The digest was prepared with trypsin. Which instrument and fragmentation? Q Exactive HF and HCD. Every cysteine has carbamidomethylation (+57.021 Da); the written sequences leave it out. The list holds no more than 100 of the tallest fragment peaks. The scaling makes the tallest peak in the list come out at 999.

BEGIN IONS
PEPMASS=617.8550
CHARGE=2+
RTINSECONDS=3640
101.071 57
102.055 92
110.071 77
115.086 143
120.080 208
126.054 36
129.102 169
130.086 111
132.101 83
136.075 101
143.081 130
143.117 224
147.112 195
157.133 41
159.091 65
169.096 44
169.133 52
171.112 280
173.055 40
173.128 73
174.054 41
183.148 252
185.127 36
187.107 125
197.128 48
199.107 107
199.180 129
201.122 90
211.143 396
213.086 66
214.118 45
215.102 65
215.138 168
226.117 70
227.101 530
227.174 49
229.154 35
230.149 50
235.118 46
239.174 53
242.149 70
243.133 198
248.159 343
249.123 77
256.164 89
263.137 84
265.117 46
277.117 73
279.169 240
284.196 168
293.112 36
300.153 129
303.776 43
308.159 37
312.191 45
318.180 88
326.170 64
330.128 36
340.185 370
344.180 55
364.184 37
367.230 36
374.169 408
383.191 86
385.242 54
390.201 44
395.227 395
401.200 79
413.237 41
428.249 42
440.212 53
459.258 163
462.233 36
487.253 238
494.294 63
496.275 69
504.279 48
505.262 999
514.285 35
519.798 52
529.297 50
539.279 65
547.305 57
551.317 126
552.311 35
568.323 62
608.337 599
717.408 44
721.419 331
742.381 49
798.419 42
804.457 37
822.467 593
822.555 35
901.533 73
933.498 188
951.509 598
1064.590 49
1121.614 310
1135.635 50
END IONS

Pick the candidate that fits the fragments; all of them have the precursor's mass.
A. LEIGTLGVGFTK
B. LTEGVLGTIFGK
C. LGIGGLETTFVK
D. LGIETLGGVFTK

D. A count of matched b and y ions gives 11 for A, 5 for B, 7 for C and 15 for D.

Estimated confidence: confident
Marked peaks:
m/z 147.112: y1
m/z 248.159: y2
m/z 395.227: y3
m/z 494.294: y4
m/z 551.317: y5
m/z 608.337: y6
m/z 721.419: y7
m/z 822.467: y8
m/z 951.509: y9
m/z 1064.590: y10
m/z 1121.614: y11
m/z 171.112: b2
m/z 284.196: b3
m/z 413.237: b4
m/z 514.285: b5
m/z 129.102: y1-H2O
m/z 130.086: y1-NH3
m/z 230.149: y2-H2O
m/z 804.457: y8-H2O
m/z 933.498: y9-H2O
m/z 552.311: y11-H2O^2
m/z 496.275: b5-H2O
m/z 143.117: a2
m/z 385.242: a4
m/z 214.118: internal-GGV
m/z 300.153: internal-GIE
m/z 326.170: internal-IET-H2O
m/z 344.180: internal-IET
m/z 401.200: internal-GIET
m/z 102.055: imm. E
m/z 120.080: imm. F